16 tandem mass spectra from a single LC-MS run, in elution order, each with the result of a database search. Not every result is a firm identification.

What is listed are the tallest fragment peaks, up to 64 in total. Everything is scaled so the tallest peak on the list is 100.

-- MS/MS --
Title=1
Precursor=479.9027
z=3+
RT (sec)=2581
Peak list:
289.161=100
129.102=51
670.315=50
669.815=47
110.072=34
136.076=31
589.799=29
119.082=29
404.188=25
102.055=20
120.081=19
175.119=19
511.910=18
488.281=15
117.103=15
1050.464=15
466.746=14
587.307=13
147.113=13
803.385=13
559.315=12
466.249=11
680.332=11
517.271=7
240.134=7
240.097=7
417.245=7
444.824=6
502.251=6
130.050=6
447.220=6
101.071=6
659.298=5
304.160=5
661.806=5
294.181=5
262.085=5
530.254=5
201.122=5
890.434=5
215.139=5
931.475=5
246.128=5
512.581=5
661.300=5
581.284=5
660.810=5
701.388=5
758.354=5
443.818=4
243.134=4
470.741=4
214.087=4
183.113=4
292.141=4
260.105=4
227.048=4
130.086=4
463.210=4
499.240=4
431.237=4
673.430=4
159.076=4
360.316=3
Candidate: VC(+57.02)NRVEYLN(+0.98)NR [0.98]
Explained intensity: 48%
Ion assignments:
mz,ion
102.06,E immonium
136.08,Y immonium
175.12,y(1)
260.11,b(2)
289.16,y(2)
404.19,y(3)
502.25,a(4)
517.27,y(4)
530.25,b(4)
581.28,y(9)-NH3 2+
589.80,y(9) 2+
660.81,y(10)-H2O 2+
661.30,y(10)-NH3 2+
661.81,y(10)-NH3 2+ iso1
669.82,y(10) 2+
670.32,y(10) 2+ iso1
680.33,y(5)
758.35,b(6)
890.43,y(7)-H2O

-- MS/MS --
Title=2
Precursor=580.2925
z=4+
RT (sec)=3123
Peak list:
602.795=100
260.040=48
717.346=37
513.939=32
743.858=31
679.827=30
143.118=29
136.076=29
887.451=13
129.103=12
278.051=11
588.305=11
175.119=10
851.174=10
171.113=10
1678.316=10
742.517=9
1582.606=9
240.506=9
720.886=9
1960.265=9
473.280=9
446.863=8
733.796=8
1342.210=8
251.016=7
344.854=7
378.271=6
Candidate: VRHREEGAPGDPGAGLEDNLAR selected as M+2 [0.90]
Explained intensity: 54%
Ion assignments:
mz,ion
143.12,GL-CO internal
171.11,GL internal
175.12,y(1)
473.28,y(4)
588.31,y(5)
602.80,b(11) 2+
679.83,b(13) 2+
717.35,y(6)
743.86,b(15) 2+
887.45,y(8)

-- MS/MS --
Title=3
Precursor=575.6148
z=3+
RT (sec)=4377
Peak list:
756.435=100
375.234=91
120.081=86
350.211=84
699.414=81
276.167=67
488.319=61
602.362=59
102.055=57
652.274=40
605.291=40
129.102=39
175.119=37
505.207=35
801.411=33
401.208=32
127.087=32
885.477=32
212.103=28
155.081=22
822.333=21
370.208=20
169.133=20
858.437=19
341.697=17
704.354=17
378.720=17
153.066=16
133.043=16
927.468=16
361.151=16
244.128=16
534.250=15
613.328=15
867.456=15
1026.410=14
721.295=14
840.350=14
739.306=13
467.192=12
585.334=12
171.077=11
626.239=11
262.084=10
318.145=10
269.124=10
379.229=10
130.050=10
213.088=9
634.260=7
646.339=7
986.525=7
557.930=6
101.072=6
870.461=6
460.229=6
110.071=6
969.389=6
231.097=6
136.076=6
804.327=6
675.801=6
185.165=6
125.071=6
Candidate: KDTC(+57.02)FSTEGPNLVTR [0.99]
Explained intensity: 73%
Ion assignments:
mz,ion
102.06,E immonium
120.08,F immonium
127.09,GP-CO internal
133.04,C(cam) immonium
155.08,GP internal
175.12,y(1)
212.10,PN internal
213.09,TE-H2O internal
231.10,TE internal
244.13,b(2)
262.08,TC(+57.02) internal
269.12,GPN internal
276.17,y(2)
341.70,y(6)-NH3 2+
350.21,y(6) 2+
361.15,b(6)-H2O 2+
370.21,y(7)-NH3 2+
375.23,y(3)
378.72,y(7) 2+
488.32,y(4)
505.21,b(4)
585.33,y(5)-NH3
602.36,y(5)
634.26,b(5)-H2O
652.27,b(5)
675.80,b(12) 2+
699.41,y(6)
721.30,b(6)-H2O
739.31,b(6)
756.44,y(7)
840.35,b(7)
885.48,y(8)
969.39,b(8)
986.53,y(9)
1026.41,b(9)

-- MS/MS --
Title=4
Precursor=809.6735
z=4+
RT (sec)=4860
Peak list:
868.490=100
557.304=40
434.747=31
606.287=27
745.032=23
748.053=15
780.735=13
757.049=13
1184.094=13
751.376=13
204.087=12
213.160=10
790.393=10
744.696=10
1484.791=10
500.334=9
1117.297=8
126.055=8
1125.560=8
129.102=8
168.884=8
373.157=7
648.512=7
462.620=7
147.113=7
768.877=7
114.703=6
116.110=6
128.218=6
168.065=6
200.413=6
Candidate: NMATRPYSIHAHGVKTESSTVVPTLPGEVR selected as M+1 [0.60]; or another sequence or form [0.40]
Ion assignments:
mz,ion
434.75,y(8) 2+
557.30,y(5)
868.49,y(8)
1125.56,b(21)-H2O 2+
1184.09,b(22) 2+

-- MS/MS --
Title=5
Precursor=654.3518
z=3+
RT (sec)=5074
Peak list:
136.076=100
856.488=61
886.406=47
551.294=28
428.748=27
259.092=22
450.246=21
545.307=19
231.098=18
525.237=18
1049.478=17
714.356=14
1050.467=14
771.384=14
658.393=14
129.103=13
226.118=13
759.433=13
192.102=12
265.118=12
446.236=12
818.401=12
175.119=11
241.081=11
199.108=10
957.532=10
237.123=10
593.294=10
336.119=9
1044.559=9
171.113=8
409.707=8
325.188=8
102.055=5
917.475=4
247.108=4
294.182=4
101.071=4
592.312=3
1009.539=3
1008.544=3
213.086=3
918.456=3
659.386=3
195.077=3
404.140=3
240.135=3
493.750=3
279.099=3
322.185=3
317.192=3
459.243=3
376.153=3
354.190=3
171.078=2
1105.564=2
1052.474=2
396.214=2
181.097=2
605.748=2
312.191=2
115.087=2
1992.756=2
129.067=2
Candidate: YTQ(+0.98)KAPQVSTPTLVEAAR [0.85]; or YTQKAPQ(+0.98)VSTPTLVEAAR [0.10]
Explained intensity: 59%
Ion assignments, assuming the first:
mz,ion
101.07,Q immonium
102.06,E immonium
136.08,Y immonium
171.11,TP-CO internal
175.12,y(1)
181.10,TP-H2O internal
199.11,TP internal
213.09,TQ(+0.98)-H2O internal
226.12,PQ internal
231.10,TQ(+0.98) internal
237.12,a(2)
247.11,b(2)-H2O
265.12,b(2)
294.18,PTL-H2O internal
312.19,PTL internal
317.19,y(3)
325.19,PQV internal
376.15,b(3)-H2O
409.71,b(7) 2+
428.75,y(8) 2+
446.24,y(4)
459.24,b(8) 2+
493.75,b(9)-H2O 2+
545.31,y(5)
593.29,b(5)
658.39,y(6)
759.43,y(7)
818.40,b(7)
856.49,y(8)
917.48,b(8)
957.53,y(9)
1044.56,y(10)
1105.56,b(10)

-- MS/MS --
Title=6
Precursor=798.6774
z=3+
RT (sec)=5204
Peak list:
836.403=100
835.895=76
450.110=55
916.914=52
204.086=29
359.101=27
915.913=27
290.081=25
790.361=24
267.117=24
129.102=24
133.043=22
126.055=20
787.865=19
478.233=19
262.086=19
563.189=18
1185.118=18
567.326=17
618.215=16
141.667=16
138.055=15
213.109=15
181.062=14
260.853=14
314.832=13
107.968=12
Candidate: C(+57.02)EC(+57.02)IC(+57.02)PGGFQGTAC(+57.02)EVTYRK selected as M+1 [0.90]
Explained intensity: 55%
Ion assignments:
mz,ion
129.10,y(1)-H2O
133.04,a(1)
262.09,a(2)
290.08,b(2)
450.11,b(3)
478.23,y(7) 2+
563.19,b(4)
567.33,y(4)
835.90,y(15) 2+
836.40,y(15) 2+ iso1
915.91,y(16) 2+

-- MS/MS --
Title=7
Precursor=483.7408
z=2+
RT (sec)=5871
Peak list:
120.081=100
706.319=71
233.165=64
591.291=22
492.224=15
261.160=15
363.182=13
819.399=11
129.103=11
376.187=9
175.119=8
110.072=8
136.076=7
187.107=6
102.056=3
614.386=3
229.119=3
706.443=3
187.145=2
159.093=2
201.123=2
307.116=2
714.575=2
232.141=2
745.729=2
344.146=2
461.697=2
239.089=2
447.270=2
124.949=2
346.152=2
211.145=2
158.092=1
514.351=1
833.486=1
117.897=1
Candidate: FLDVEMGR [0.99]
Explained intensity: 85%
Ion assignments:
mz,ion
102.06,E immonium
120.08,F immonium
158.09,y(1)-NH3
175.12,y(1)
201.12,LD-CO internal
229.12,LD internal
232.14,y(2)
233.17,a(2)
261.16,b(2)
344.15,DVE internal
346.15,y(3)-NH3
363.18,y(3)
376.19,b(3)
492.22,y(4)
591.29,y(5)
706.32,y(6)
819.40,y(7)

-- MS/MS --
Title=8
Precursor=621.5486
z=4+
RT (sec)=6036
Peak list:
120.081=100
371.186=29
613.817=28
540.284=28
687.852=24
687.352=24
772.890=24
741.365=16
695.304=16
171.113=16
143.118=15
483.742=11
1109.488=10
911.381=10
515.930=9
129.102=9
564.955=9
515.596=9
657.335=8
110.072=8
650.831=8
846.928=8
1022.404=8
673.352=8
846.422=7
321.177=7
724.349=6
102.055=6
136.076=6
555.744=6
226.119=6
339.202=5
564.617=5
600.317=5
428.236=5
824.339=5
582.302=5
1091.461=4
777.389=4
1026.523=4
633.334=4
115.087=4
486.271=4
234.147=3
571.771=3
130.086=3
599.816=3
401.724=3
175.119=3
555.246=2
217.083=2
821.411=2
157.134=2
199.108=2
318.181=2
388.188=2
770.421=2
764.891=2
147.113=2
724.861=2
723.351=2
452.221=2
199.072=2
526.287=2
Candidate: RRDPTDPQLFFPTSEGGEMSSK selected as M+1 [0.99]
Explained intensity: 69%
Ion assignments:
mz,ion
102.06,E immonium
120.08,F immonium
129.10,y(1)-H2O
130.09,y(1)-NH3
147.11,y(1)
171.11,PT-CO internal
199.07,TD-H2O internal
199.11,PT internal
217.08,TD internal
226.12,PQ internal
234.15,y(2)
321.18,y(3)
339.20,PQL internal
371.19,b(6) 2+
428.24,b(3)
452.22,y(4)
483.74,b(8) 2+
486.27,PQLF internal
540.28,b(9) 2+
555.25,y(11) 2+
555.74,y(11) 2+ iso1
613.82,b(10) 2+
687.35,b(11) 2+
687.85,b(11) 2+ iso1
695.30,y(7)
723.35,b(6)-H2O
724.35,b(6)-H2O iso1
741.37,b(6)
821.41,b(14)-NH3 2+
824.34,y(8)
911.38,y(9)
1091.46,y(11)-H2O
1109.49,y(11)

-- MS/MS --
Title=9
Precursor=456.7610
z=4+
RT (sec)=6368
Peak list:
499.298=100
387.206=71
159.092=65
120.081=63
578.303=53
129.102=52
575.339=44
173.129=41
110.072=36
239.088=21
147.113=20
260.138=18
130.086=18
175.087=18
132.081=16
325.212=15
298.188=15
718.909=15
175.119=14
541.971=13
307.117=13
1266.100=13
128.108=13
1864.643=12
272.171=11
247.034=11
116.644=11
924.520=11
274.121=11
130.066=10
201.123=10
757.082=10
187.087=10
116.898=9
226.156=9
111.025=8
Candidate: VTWSSIPKETVHGLLR selected as M+1 [0.85]; or another sequence or form [0.15]
Explained intensity: 37%
Ion assignments:
mz,ion
110.07,H immonium
159.09,W immonium
173.13,a(2)
175.12,y(1)
201.12,b(2)
298.19,y(5) 2+
387.21,b(3)
575.34,y(10) 2+
718.91,y(13) 2+
924.52,y(8)

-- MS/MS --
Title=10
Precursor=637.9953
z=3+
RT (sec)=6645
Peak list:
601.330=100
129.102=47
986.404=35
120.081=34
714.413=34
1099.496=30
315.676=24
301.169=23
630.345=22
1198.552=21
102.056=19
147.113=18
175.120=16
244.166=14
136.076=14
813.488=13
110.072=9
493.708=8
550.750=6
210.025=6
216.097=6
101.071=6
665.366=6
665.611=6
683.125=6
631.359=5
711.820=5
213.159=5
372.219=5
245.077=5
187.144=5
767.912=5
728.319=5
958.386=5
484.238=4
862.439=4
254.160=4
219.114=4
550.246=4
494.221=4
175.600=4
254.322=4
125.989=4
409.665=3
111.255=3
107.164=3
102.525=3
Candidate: RPTEEDEELVLPSLER [0.90]
Explained intensity: 52%
Ion assignments:
mz,ion
102.06,E immonium
175.12,y(1)
213.16,LV internal
245.08,ED internal
254.16,b(2)
301.17,y(5) 2+
493.71,b(8) 2+
550.25,b(9) 2+
601.33,y(5)
714.41,y(6)
728.32,b(6)
813.49,y(7)
986.40,b(8)
1099.50,b(9)
1198.55,b(10)

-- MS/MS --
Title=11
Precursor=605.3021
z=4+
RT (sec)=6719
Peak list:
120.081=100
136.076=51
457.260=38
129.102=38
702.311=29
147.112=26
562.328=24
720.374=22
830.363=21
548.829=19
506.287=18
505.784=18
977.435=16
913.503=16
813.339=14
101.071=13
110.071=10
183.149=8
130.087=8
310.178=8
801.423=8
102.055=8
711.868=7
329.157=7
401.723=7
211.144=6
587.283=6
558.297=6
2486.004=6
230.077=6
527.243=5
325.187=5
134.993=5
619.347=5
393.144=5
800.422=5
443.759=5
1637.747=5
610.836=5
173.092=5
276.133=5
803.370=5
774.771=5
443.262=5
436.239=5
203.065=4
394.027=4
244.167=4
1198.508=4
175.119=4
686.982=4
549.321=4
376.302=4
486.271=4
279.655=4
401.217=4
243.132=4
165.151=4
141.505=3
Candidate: RGDTKLEIPLNSDFQDNYYK selected as M+2 [0.99]
Explained intensity: 81%
Ion assignments:
mz,ion
101.07,Q immonium
102.06,E immonium
120.08,F immonium
129.10,y(1)-H2O
130.09,y(1)-NH3
136.08,Y immonium
147.11,y(1)
183.15,IP-CO internal
203.07,SD internal
211.14,IP internal
230.08,DN internal
243.13,LE internal
276.13,FQ internal
279.66,b(5) 2+
310.18,y(2)
325.19,PLN internal
329.16,b(3)
457.26,b(8) 2+
505.78,b(9) 2+
506.29,b(9) 2+ iso1
527.24,PLNSD internal
558.30,b(5)
562.33,b(10) 2+
587.28,y(4)
610.84,b(11)-NH3 2+
619.35,b(11) 2+
702.31,y(5)
711.87,b(13)-NH3 2+
720.37,b(13) 2+
800.42,b(7)
801.42,b(7) iso1
813.34,y(6)-NH3
830.36,y(6)
913.50,b(8)
977.44,y(7)

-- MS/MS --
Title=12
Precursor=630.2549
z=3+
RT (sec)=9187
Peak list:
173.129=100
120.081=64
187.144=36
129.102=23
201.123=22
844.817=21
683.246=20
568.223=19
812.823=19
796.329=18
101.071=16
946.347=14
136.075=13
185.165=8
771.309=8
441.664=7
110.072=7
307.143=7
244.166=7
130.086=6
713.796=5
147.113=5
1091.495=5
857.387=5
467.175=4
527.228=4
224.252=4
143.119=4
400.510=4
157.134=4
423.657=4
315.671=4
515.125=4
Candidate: TVM(+15.99)DDFAQFLDTC(+57.02)C(+57.02)K plus a sodium ion in place of a proton (+21.982 Da), site not determined [0.90]
Ion assignments:
mz,ion
101.07,Q immonium
120.08,F immonium
129.10,y(1)-H2O
130.09,y(1)-NH3
147.11,y(1)
173.13,a(2)
201.12,b(2)
307.14,y(2)
467.18,y(3)
527.23,y(8)-H2O 2+
568.22,y(4)
683.25,y(5)
713.80,y(11) 2+
771.31,y(12) 2+
796.33,y(6)
812.82,y(13)-CH4SO 2+
844.82,y(13) 2+
946.35,b(8)

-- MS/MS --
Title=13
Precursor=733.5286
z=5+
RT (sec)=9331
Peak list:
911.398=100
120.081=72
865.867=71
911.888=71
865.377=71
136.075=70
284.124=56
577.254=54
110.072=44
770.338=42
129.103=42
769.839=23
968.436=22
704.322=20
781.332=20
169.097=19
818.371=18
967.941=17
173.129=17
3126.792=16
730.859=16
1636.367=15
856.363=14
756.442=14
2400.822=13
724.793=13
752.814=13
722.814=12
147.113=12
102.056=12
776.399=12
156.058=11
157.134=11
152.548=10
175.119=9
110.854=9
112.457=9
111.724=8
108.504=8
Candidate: KAHC(+57.02)LSEVEHDTMPADLPAIAADFVEDQEVC(+57.02)K and a calcium ion in place of two protons (+37.947 Da), position not fixed by the fragments [0.40]; or another sequence or form [0.60]
Ion assignments:
mz,ion
102.06,E immonium
110.07,H immonium
120.08,F immonium
129.10,y(1)-H2O
147.11,y(1)
169.10,PA internal
284.12,PAD internal
704.32,b(12) 2+
724.79,y(12) 2+
769.84,b(13) 2+
770.34,b(13) 2+ iso1
781.33,y(13) 2+
818.37,b(14) 2+
856.36,y(15)-H2O 2+
865.38,y(15) 2+
911.40,b(16) 2+
967.94,b(17) 2+
968.44,b(17) 2+ iso1

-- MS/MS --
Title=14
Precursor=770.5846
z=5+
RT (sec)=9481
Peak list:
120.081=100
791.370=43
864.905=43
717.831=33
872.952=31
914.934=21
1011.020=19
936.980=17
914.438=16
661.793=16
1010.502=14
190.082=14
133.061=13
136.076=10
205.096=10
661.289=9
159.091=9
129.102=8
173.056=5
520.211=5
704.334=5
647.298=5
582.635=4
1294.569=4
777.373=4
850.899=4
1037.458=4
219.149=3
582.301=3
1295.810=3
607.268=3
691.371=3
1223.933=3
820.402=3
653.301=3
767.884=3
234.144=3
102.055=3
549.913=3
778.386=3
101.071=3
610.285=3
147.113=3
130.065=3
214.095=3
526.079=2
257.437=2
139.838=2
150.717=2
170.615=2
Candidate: RPQTVEGDHGDEIFFVFGAPLLKEGASEEETNLSK selected as M+2 [0.90]
Explained intensity: 75%
Ion assignments:
mz,ion
101.07,Q immonium
102.06,E immonium
120.08,F immonium
129.10,y(1)-H2O
147.11,y(1)
173.06,GD internal
205.10,FG internal
234.14,y(2)
582.30,y(16) 3+
582.64,y(16) 3+ iso1
647.30,y(12) 2+
661.29,b(12) 2+
661.79,b(12) 2+ iso1
691.37,y(6)
717.83,b(13) 2+
767.88,y(14) 2+
791.37,b(14) 2+
820.40,y(7)
864.91,b(15) 2+
872.95,y(16) 2+
914.44,b(16) 2+
914.93,b(16) 2+ iso1
936.98,y(18) 2+
1010.50,y(19) 2+

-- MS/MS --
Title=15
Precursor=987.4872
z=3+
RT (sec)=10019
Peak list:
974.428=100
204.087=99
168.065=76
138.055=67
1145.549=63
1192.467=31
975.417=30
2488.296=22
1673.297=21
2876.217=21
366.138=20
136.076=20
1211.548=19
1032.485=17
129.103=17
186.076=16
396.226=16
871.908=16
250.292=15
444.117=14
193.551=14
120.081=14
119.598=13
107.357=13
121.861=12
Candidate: SGESKESLDVIPVAQLLSMPSDQDNNGK selected as M+2 [0.60]; or another sequence or form [0.40]
Ion assignments:
mz,ion
129.10,y(1)-H2O
396.23,PVAQ internal
974.43,y(9)
1032.49,b(10)
1145.55,b(11)
1192.47,y(11)

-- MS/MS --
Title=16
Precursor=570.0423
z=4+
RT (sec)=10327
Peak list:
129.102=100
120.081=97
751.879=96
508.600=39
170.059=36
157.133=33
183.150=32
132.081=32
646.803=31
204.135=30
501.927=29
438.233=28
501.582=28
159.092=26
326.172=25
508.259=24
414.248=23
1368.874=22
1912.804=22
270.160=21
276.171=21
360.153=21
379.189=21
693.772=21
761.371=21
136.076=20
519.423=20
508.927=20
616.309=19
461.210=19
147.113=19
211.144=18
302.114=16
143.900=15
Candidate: WKVPFDPLDTFKSEFYAGK selected as M+2 [0.90]
Explained intensity: 52%
Ion assignments:
mz,ion
120.08,F immonium
129.10,y(1)-H2O
136.08,Y immonium
147.11,y(1)
159.09,W immonium
204.14,y(2)
326.17,DPL internal
360.15,PFD internal
414.25,b(3)
438.23,y(4)
501.58,y(13) 3+
646.80,y(11) 2+
751.88,y(13) 2+

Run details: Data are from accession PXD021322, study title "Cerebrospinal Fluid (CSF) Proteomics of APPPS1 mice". The sample under study is from Mus musculus. Conditions of this sample: material: cerebrospinal fluid; time: adult. Proteins were cut into peptides with trypsin. Fragment spectra were generated by HCD and measured on Q Exactive.